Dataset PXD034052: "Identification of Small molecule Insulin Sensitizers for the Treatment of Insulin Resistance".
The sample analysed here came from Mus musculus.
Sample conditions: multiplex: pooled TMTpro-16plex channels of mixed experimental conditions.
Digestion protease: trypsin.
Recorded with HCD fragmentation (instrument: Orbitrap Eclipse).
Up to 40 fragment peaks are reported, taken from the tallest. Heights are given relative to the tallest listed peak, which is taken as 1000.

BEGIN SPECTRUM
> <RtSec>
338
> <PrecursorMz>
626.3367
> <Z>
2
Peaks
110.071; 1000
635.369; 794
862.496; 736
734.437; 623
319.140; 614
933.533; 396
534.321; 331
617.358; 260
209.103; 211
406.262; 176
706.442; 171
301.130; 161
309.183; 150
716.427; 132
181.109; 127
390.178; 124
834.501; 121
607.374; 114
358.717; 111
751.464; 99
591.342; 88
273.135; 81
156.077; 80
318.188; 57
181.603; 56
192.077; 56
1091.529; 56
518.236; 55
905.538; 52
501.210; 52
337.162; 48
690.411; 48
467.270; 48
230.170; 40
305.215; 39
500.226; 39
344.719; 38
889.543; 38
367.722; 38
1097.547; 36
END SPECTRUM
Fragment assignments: [(110.071, "immonium H"), (181.109, "AH-CO internal"), (209.103, "AH internal"), (301.130, "y2-H2O"), (305.215, "whole tag"), (319.140, "y2"), (337.162, "QAH internal"), (390.178, "y3"), (406.262, "b1"), (500.226, "y4-H2O"), (501.210, "y4-NH3"), (518.236, "y4"), (534.321, "b2"), (607.374, "a3"), (617.358, "b3-H2O"), (635.369, "b3"), (706.442, "a4"), (716.427, "b4-H2O"), (734.437, "b4"), (834.501, "a5"), (862.496, "b5"), (905.538, "a6"), (933.533, "b6")]
Peptide: [TMTpro]-TQTVQAHY (very strong)
Mods: a TMTpro tag on the N-terminus | Calculated mass: 1250.6580 Da | Explained intensity: 85% | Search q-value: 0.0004 | Protein: Alpha-2-macroglobulin (A2M, Q7SIH1)